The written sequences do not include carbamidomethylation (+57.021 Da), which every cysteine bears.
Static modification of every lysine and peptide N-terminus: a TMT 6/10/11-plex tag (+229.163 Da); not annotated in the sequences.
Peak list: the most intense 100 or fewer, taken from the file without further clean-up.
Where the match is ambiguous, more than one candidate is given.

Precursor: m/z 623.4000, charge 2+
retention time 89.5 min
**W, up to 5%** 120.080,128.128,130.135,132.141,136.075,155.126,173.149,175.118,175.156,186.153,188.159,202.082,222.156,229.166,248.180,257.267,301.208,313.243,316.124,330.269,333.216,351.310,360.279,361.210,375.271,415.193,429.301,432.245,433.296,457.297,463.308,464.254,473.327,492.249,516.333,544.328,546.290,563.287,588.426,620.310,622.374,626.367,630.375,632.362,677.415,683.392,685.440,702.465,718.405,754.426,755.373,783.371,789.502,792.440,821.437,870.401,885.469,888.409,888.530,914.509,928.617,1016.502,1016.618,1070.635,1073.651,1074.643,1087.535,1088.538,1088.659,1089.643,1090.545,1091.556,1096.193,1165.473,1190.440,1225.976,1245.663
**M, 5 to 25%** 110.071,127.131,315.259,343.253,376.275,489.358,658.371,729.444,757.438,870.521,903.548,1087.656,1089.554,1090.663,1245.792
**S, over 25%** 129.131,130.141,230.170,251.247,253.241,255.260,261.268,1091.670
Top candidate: LNSNVIK [about even, 50%] or INSNVLK [about even, 50%]
Mass alone cannot separate the I and L versions.
Matched peaks (first sequence): reporter ion 127.131, reporter ion 128.128, reporter ion 129.131, reporter ion 130.135, reporter ion 130.141, tag ion 230.170, a1 315.259, b1 343.253, y1 376.275, a2 429.301, b2 457.297, y2 489.358, a3 516.333, b3 544.328, y3 588.426, a4 630.375, b4 658.371, y4-NH3 685.440, y4 702.465, a5 729.444, b5 757.438, y5 789.502, b6 870.521, y6 903.548, parent 1245.792
Probably mixed in: MMAGYSK (2+, m/z 623.34): y2 463.308, b2 492.249, b3 563.287, b4 620.310, y3 626.367, y4 683.392, y5 754.426, b5 783.371, b6 870.401, y6 885.469

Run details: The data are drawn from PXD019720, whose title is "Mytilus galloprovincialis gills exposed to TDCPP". The sample under study is from Mytilus galloprovincialis. The sample: run type: fraction series; material: gills; mixed conditions: control, solvent control (acetone) and TDCPP 10 µg/L at 7 and 28 days; extract: high pH reversed-phase peptide fraction; fraction: fraction 7. Protease: trypsin. Instrument for these spectra: LTQ Orbitrap Elite.